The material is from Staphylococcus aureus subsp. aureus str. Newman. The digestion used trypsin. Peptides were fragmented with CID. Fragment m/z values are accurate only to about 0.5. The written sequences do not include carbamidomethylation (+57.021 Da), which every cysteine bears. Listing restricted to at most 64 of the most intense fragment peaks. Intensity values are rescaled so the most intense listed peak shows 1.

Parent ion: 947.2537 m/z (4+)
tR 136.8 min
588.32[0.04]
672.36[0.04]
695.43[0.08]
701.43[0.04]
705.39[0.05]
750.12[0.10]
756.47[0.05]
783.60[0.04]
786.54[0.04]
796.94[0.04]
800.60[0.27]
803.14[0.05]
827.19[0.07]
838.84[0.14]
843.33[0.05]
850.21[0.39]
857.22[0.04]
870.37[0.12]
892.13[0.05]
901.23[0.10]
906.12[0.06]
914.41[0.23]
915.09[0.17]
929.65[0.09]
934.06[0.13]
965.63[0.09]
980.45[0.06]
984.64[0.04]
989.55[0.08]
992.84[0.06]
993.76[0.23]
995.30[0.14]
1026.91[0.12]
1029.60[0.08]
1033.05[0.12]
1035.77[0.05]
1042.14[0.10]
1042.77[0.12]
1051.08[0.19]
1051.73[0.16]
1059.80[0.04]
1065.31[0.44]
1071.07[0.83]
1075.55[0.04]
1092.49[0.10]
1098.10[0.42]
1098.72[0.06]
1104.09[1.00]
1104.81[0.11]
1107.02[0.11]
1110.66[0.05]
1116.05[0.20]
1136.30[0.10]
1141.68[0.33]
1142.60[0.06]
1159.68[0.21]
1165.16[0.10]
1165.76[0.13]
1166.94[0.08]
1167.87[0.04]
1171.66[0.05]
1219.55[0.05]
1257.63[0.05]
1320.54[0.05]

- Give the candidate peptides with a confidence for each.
  EYAIVNLDQLNK[+8.0142]FEDGTEVTPALLVESGVVK[+8.0142]NEK[+8.0142]
P(correct): 0.99

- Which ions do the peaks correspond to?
  1104.81 is y10; 750.12 is y14²⁺; 800.60 is y15²⁺ +T; 850.21 is y16²⁺ +V; 993.76 is y19²⁺ +GTE; 1051.08 is y20²⁺ +D; 1116.05 is y21²⁺ +E; 838.84 is y23³⁺ +K[+8.0142]F; 995.30 is y27³⁺; 1033.05 is y28³⁺ +L; 1071.07 is y29³⁺ +N; 1104.09 is y30³⁺ +V; 1159.68 is b10; 705.39 is b12²⁺ +NK[+8.0142]; 901.23 is b15²⁺ +FED; 929.65 is b16²⁺ +G; 1042.14 is y20-H2O²⁺; 672.36 is b6-H2O; 914.41 is y17²⁺ or y25³⁺; 1141.68 is y31³⁺ or b10-H2O

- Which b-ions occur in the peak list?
  b10, b12, b15 and b16.